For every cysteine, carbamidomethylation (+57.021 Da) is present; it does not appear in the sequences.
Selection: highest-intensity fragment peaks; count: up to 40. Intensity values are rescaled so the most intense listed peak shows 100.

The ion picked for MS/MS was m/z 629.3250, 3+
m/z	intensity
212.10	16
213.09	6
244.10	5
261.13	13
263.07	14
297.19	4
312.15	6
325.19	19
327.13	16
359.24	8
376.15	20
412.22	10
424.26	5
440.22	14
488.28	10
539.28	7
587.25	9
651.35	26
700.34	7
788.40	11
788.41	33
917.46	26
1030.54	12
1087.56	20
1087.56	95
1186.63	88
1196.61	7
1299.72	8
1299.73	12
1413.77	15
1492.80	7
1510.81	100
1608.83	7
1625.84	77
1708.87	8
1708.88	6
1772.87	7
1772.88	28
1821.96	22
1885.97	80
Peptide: IM(ox)DPNIVGLEHYEIAR, confident, 99%
Mods: oxidation on M2 | Calculated mass: 1884.9404 Da | Precursor mass error: +6.8 ppm | Matched intensity: 73% | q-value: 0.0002 | Residues whose order the peaks leave open: I14-R16
Peak assignments:
- 359.24: y3
- 488.28: y4
- 651.35: y5
- 788.40: y6
- 917.46: y7
- 1030.54: y8
- 1087.56: y9
- 1186.63: y10
- 1299.72: y11
- 1413.77: y12
- 1510.81: y13
- 1625.84: y14
- 1772.87: y15
- 261.13: b2
- 376.15: b3
- 587.25: b5
- 700.34: b6
- 1492.80: y13-H2O
- 1608.83: y14-NH3
- 1708.87: y15-CH4SO
- 1885.97: prec
- 212.10: internal PN
- 213.09: internal DP
- 263.07: internal M(ox)D
- 325.19: internal PNI
- 327.13: internal DPN
- 424.26: internal PNIV
- 440.22: internal DPNI

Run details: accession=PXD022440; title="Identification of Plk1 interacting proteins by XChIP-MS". Sample: Xenopus laevis. Conditions of this sample: material: chromatin immunoprecipitate from sperm nuclei replicated in egg extract; extract: formaldehyde cross-linked chromatin immunoprecipitation, in-gel tryptic digest. Digestion: trypsin. Tandem mass spectra were obtained on TripleTOF 4600.